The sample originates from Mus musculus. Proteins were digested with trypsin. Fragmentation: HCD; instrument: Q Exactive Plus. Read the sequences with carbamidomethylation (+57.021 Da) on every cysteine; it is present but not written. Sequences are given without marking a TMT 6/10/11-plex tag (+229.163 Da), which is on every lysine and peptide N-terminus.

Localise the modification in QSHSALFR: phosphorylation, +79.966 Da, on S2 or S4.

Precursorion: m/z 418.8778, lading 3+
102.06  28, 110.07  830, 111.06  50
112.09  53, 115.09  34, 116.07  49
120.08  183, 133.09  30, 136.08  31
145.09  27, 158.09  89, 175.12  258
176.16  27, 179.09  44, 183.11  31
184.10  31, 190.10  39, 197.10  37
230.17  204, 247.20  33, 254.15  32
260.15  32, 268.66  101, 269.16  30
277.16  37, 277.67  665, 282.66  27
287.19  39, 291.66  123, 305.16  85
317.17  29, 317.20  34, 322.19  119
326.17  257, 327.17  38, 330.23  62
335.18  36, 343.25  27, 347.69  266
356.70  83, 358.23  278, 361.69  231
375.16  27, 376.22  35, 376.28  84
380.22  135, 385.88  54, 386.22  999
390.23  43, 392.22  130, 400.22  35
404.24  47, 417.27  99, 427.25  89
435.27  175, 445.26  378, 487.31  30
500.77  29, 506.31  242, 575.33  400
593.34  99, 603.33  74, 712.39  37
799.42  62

The modified residue is S4: QSHS(+79.97)ALFR. Take b3 2+ at 291.66 and b2 at 445.26: this evidence fits S4 and not S2.

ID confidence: almost certain
Annotation: {"386.22": "p-H3PO4 3+", "110.07": "Imm-H", "575.33": "y5-H3PO4", "445.26": "b2", "358.23": "b1", "175.12": "y1", "326.17": "b4-H3PO4 2+", "506.31": "y4", "361.69": "b5-H3PO4 2+", "230.17": "tag ion", "120.08": "Imm-F", "435.27": "y3", "291.66": "b3 2+", "322.19": "y2", "417.27": "a2", "158.09": "y1-NH3", "427.25": "b2-H2O", "305.16": "y2-NH3", "356.70": "y6-H3PO4 2+", "799.42": "y7-H3PO4", "330.23": "a1", "112.09": "Imm-R-NH3", "712.39": "y6-H3PO4", "282.66": "b3-H2O 2+", "375.16": "b4 2+"}